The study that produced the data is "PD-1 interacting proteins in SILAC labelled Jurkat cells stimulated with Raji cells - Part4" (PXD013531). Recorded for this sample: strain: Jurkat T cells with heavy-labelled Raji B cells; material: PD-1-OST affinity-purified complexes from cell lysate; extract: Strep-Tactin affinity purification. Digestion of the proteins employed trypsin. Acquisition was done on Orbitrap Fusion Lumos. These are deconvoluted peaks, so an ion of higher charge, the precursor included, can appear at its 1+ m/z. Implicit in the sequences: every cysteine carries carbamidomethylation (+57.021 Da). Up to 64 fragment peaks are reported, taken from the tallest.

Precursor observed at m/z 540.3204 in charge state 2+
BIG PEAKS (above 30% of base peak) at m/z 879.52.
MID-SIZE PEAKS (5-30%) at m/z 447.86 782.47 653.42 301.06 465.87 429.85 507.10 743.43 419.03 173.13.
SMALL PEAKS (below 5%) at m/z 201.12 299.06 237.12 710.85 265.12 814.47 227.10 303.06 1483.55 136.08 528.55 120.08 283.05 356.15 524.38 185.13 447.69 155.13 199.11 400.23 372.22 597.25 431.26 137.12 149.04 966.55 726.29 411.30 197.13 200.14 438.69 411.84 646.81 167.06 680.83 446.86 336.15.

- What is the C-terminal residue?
  The residue is arginine (R).

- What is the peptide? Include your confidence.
  1. LSPEELLLR[Label:13C(6)15N(4)] | 99%

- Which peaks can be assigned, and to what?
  {"a2": 173.13, "y1": 185.13, "PE-CO internal": 199.11, "b2": 201.12, "PE internal": 227.10, "PEE internal": 356.15, "y3": 411.30, "y7-H2O++": 431.26, "y4": 524.38, "y5": 653.42, "y6": 782.47, "y7": 879.52, "y8": 966.55}

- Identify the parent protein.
  Plastin-1 (PLS1, Q14651), residues 266 to 274 (shared; other genes: 2).

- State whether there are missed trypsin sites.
  Zero.

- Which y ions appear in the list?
  y1, y3, y4, y5, y6, y7 and y8.